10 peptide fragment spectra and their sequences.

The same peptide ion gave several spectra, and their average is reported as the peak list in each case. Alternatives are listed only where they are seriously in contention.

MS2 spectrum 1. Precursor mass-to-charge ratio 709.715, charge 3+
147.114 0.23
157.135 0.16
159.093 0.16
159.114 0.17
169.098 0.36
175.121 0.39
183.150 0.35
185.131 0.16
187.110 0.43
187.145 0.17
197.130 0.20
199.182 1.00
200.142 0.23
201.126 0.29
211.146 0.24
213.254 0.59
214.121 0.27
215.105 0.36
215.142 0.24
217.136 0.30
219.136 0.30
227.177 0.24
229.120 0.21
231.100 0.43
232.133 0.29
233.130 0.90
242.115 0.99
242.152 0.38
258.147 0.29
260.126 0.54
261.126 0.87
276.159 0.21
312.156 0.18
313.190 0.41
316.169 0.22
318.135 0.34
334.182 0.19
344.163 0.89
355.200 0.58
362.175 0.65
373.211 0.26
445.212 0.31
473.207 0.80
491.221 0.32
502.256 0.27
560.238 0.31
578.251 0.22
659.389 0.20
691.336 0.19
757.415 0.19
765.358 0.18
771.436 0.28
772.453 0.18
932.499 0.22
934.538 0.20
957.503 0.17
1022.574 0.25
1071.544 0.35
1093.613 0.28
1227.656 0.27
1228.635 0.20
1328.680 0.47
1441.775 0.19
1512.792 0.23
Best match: [+58.0055]-TTLLQAITGVNADRLPEEK [0.90]
Molecular formula: C91H155N25O33; Calculated mass: 2126.1219 Da; From protein: Selenocysteine-specific elongation factor (selB, P14081)
Assigned peaks: 147.114 y1+ | 258.147 y2-H2O+ | 276.159 y2+ | 502.256 y4+ | 771.436 y6+ | 957.503 b9+ | 1071.544 y9+ | 1227.656 y11+ | 1328.680 y12+ | 1441.775 y13+ | 1512.792 b14+

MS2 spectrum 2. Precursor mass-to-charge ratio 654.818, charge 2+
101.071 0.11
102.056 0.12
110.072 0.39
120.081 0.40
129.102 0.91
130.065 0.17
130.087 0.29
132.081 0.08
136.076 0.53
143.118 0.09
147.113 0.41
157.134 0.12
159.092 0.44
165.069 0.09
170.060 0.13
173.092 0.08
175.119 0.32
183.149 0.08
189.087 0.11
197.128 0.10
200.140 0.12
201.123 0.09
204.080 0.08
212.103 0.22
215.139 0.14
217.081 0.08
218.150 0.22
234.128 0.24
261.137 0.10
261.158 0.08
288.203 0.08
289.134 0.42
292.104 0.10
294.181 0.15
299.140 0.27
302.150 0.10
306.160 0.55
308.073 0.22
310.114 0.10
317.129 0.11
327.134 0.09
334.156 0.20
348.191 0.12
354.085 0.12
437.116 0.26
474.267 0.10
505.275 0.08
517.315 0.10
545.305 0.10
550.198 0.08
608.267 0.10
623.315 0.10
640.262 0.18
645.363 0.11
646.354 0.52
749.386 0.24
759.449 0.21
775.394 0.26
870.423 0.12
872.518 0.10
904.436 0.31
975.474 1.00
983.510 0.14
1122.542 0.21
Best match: M[+15.9949]C[+57.0215]EILGGALSGGK [0.99]
Molecular formula: C53H93N15O19S2; Calculated mass: 1307.6214 Da; From protein: Hydroxycarboxylate dehydrogenase B (hcxB, P30178)
Assigned peaks: 102.056 Imm-E | 129.102 y1-H2O+ | 130.087 y1-NH3+ | 147.113 y1+ | 261.158 y3+ | 308.073 b2+ | 348.191 y4+ | 437.116 b3+ | 550.198 b4+ | 646.354 y8+ | 759.449 y9+ | 872.518 y10+

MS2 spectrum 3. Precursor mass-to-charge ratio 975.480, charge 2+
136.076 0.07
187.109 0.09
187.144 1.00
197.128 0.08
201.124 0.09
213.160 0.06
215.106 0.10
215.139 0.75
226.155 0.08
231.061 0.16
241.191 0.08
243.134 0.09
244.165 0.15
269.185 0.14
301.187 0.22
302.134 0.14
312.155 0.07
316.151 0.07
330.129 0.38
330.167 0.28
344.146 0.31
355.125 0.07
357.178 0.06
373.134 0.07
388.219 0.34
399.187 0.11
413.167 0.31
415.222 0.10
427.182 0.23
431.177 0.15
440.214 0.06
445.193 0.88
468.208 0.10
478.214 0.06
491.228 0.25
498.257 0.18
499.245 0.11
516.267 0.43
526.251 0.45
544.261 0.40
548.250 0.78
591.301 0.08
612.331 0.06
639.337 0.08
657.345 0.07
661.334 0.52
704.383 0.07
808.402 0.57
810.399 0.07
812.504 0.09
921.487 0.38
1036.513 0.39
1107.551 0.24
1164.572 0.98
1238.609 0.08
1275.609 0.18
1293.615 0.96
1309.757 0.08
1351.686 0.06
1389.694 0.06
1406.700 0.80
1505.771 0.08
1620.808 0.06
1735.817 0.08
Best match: TLDDVIEGADIFLGCSGPK [0.99]
Molecular formula: C85H136N20O30S; Calculated mass: 1948.9452 Da; From protein: NADP-dependent malic enzyme (maeB, P76558)
Assigned peaks: 187.109 internal DV-CO | 187.144 a2+ | 197.128 b2-H2O+ | 213.160 internal VI | 215.106 internal DV | 215.139 b2+ | 226.155 y2-H2O+ | 231.061 internal DD | 243.134 internal IE | 244.165 y2+ | 301.187 y3+ | 312.155 b3-H2O+ | 330.129 internal DDV | 330.167 b3+ | 344.146 internal LDD | 357.178 internal GADI | 373.134 internal EGAD | 388.219 y4+ | 427.182 b4-H2O+ | 445.193 b4+ | 491.228 y5+ | 516.267 a5+ | 526.251 b5-H2O+ | 544.261 b5+ | 548.250 y6+ | 639.337 b6-H2O+ | 657.345 b6+ | 661.334 y7+ | 808.402 y8+ | 921.487 y9+ | 1036.513 y10+ | 1107.551 y11+ | 1164.572 y12+ | 1275.609 y13-H2O+ | 1293.615 y13+ | 1406.700 y14+ | 1505.771 y15+ | 1620.808 y16+ | 1735.817 y17+

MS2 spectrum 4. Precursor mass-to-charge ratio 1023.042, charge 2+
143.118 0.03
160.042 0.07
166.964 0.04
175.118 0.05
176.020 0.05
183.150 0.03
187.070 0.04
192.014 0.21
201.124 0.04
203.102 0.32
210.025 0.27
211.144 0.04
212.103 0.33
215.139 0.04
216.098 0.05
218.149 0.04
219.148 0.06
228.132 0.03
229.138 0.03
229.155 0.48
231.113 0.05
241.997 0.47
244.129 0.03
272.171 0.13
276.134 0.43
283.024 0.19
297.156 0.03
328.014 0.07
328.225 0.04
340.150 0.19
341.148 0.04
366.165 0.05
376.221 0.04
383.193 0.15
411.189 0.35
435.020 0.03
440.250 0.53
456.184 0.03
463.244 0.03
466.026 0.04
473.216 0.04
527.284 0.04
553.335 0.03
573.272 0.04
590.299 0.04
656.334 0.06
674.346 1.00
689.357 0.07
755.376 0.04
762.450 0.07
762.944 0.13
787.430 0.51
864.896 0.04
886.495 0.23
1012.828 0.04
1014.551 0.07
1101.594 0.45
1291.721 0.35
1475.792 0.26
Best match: VDAQRGAFVSQVLPNSSAAK [0.90]
Molecular formula: C88H145N27O29; Calculated mass: 2044.0702 Da; From protein: Periplasmic serine endoprotease DegP (degP, P0C0V0)
Assigned peaks: 201.124 y2-NH3+ | 218.149 y2+ | 276.134 internal GAF | 376.221 y4+ | 463.244 y5+ | 656.334 y7-H2O+ | 674.346 y7+ | 787.430 y8+ | 886.495 y9+ | 1014.551 y10+ | 1101.594 y11+ | 1475.792 y15+

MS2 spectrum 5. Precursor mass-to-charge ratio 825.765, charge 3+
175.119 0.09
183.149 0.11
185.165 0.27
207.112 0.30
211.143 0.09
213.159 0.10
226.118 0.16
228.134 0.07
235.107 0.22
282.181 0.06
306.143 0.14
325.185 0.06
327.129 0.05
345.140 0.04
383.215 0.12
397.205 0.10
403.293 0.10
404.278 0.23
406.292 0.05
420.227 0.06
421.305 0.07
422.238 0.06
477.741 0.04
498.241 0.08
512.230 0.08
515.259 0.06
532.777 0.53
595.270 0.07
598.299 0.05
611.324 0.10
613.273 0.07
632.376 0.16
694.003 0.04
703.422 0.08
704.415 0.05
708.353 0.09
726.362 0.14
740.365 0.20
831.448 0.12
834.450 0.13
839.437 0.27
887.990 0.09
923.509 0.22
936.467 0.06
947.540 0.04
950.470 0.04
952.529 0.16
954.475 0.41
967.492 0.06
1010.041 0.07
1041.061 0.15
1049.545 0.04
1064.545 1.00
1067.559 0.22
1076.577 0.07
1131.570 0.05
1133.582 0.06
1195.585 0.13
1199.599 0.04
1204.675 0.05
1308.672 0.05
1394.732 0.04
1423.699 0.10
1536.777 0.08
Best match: IVPLADDTILDLMPQ[+0.9840]VEIDAHR [0.90]
Molecular formula: C109H179N27O36S; Calculated mass: 2474.2727 Da; From protein: Probable pyruvate-flavodoxin oxidoreductase (ydbK, P52647)
Assigned peaks: 175.119 y1+ | 185.165 a2+ | 213.159 b2+ | 383.215 y3+ | 420.227 y7++ | 498.241 y4+ | 611.324 y5+ | 740.365 y6+ | 839.437 y7+ | 950.470 y8-H2O+

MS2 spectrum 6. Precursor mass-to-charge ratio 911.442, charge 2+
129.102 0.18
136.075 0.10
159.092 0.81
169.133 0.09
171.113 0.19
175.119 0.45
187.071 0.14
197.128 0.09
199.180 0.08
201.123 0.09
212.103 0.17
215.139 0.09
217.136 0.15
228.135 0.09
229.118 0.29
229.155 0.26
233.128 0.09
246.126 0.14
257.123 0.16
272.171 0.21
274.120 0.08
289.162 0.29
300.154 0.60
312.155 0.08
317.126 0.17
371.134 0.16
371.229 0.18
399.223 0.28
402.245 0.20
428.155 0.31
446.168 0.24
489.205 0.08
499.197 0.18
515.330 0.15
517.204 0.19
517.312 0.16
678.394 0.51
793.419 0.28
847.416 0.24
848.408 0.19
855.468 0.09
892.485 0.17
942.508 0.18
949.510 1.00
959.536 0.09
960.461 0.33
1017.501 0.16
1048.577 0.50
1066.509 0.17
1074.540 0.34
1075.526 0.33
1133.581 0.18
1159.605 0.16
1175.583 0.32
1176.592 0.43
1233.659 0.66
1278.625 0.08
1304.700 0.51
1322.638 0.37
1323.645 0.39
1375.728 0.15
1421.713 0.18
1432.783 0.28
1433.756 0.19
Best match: DSWGAAGQ[+0.9840]VGVDYLINR [0.99]
Molecular formula: C80H120N22O27; Calculated mass: 1820.8693 Da; From protein: Outer membrane protein W (ompW, P0A915)
Assigned peaks: 136.075 Imm-Y | 159.092 Imm-W | 175.119 y1+ | 257.123 internal GAAG | 289.162 y2+ | 371.134 b3-H2O+ | 402.245 y3+ | 428.155 b4-H2O+ | 446.168 b4+ | 489.205 a5+ | 499.197 b5-H2O+ | 515.330 y4+ | 517.204 b5+ | 678.394 y5+ | 793.419 y6+ | 892.485 y7+ | 949.510 y8+ | 1048.577 y9+ | 1159.605 y10-H2O+

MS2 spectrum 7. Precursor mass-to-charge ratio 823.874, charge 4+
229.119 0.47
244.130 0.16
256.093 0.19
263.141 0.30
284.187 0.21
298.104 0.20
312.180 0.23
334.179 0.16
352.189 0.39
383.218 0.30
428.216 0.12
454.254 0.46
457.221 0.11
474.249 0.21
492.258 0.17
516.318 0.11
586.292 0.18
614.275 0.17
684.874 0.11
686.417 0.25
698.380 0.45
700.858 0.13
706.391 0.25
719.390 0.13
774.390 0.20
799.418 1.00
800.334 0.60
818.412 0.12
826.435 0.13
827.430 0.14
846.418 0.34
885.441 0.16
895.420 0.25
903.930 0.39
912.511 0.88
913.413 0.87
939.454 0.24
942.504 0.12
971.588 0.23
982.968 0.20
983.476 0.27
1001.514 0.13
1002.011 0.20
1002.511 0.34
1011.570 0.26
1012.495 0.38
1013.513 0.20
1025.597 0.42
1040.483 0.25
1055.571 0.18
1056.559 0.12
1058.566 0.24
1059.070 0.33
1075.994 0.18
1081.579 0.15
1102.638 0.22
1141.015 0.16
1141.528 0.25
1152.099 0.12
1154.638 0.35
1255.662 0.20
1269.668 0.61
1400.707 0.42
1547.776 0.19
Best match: ADQGEEGIVEADS[+114.0429]ADGSFMDELLTLMAAHR [0.99]
Molecular formula: C136H214N38O53S2; Calculated mass: 3291.4660 Da; From protein: Catalase HPII (katE, P21179)
Assigned peaks: 229.119 internal VE | 298.104 b3-NH3+ | 312.180 y2+ | 383.218 y3+ | 454.254 y4+ | 698.380 y6+ | 700.858 y12++ | 774.390 y13++ | 846.418 y15++ | 895.420 y16-NH3++ | 903.930 y16++ | 912.511 y8+ | 939.454 y17++ | 1025.597 y9+ | 1154.638 y10+ | 1269.668 y11+ | 1400.707 y12+ | 1547.776 y13+

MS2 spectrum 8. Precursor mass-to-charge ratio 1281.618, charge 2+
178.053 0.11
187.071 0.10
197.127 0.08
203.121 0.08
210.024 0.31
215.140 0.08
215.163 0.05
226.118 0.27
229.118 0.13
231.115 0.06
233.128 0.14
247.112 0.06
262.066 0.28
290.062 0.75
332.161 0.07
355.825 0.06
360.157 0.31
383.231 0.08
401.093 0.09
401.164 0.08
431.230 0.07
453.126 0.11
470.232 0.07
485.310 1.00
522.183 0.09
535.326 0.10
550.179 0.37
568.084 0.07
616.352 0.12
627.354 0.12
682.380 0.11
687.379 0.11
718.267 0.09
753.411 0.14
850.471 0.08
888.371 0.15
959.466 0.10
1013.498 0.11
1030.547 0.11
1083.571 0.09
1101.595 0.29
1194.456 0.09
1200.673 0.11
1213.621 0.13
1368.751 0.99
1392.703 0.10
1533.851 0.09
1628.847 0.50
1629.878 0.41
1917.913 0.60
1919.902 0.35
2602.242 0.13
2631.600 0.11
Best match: LDMV[+31.9898]GEPC[+57.0215]PYPAVATLEAMPQLK [0.90]
Molecular formula: C112H180N26O36S3; Calculated mass: 2561.2216 Da; From protein: Putative sulfur carrier protein YedF (yedF, P0AA31)
Assigned peaks: 187.071 internal GE | 197.127 internal TL-H2O | 215.140 internal TL | 226.118 internal PQ | 229.118 b2+ | 332.161 a3+ | 360.157 b3+ | 431.230 internal YPAV | 485.310 y4+ | 616.352 y5+ | 627.354 y12-H2O++ | 687.379 y6+ | 1013.498 y9-NH3+ | 1030.547 y9+ | 1083.571 y10-H2O+ | 1101.595 y10+ | 1194.456 b10+ | 1200.673 y11+ | 1368.751 y13+ | 1628.847 y15+

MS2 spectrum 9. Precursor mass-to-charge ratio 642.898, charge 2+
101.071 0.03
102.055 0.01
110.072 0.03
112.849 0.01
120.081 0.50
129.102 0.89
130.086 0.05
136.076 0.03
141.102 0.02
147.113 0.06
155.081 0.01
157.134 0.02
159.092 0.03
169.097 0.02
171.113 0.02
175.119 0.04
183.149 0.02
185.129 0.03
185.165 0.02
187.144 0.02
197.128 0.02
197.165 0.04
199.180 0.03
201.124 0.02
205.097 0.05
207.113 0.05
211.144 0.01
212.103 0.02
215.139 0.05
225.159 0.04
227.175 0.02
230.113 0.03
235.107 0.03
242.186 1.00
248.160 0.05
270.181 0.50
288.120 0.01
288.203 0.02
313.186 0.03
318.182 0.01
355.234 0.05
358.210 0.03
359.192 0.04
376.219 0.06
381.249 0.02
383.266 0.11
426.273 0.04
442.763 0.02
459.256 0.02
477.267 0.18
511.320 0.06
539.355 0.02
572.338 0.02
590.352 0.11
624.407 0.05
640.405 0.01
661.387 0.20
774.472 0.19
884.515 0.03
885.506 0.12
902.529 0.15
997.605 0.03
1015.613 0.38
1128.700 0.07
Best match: [+57.0215]-VLLQLALTQTK [0.99]
Molecular formula: C58H105N15O17; Calculated mass: 1283.7813 Da; From protein: L-asparaginase 2 (ansB, P00805)
Assigned peaks: 101.071 Imm-Q | 129.102 a1+ | 130.086 y1-NH3+ | 147.113 y1+ | 157.134 internal LA-CO | 185.129 internal LA | 187.144 internal LT-CO | 197.128 internal LT-H2O | 199.180 internal LL-CO | 212.103 internal TQ-H2O | 215.139 internal LT | 227.175 internal LL | 230.113 internal TQ | 242.186 a2+ | 248.160 y2+ | 270.181 b2+ | 313.186 internal QLA | 355.234 internal LLQ | 358.210 y3-H2O+ | 359.192 y3-NH3+ | 376.219 y3+ | 383.266 b3+ | 426.273 internal LQLA | 442.763 y8-H2O++ | 459.256 y4-H2O+ | 477.267 y4+ | 511.320 b4+ | 572.338 y5-H2O+ | 590.352 y5+ | 624.407 b5+ | 661.387 y6+ | 774.472 y7+ | 884.515 y8-H2O+ | 885.506 y8-NH3+ | 902.529 y8+ | 997.605 y9-H2O+ | 1015.613 y9+ | 1128.700 y10+

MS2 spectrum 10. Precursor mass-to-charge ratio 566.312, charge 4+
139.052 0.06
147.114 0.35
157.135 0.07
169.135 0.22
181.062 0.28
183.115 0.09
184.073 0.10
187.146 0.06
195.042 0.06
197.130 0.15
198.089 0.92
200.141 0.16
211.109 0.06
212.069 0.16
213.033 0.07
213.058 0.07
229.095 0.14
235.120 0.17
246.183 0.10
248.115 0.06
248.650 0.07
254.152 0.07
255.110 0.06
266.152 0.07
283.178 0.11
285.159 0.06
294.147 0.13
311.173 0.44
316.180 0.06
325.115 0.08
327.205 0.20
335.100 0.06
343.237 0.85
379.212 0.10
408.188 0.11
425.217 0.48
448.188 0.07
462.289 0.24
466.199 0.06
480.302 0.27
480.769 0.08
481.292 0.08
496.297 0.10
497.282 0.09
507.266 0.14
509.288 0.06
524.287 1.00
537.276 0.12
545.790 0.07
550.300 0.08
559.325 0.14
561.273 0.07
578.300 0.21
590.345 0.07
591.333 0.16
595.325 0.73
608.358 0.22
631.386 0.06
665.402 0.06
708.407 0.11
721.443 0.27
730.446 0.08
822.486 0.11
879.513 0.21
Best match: ARRNM[+15.9949]INVALNNGTLQHPVK [0.90]
Molecular formula: C95H164N34O28S; Calculated mass: 2261.2175 Da; From protein: Small ribosomal subunit protein uS5 (rpsE, P0A7W1)
Assigned peaks: 147.114 y1+ | 246.183 y2+ | 285.159 internal NVA | 327.205 internal INV | 343.237 y3+ | 379.212 internal LQH | 462.289 y4-H2O+ | 480.302 y4+ | 497.282 y9++ | 545.790 y10-NH3++ | 591.333 y5-NH3+ | 608.358 y5+ | 721.443 y6+ | 822.486 y7+ | 879.513 y8+

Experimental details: Species of origin: Escherichia coli. Ion dissociation was performed by HCD.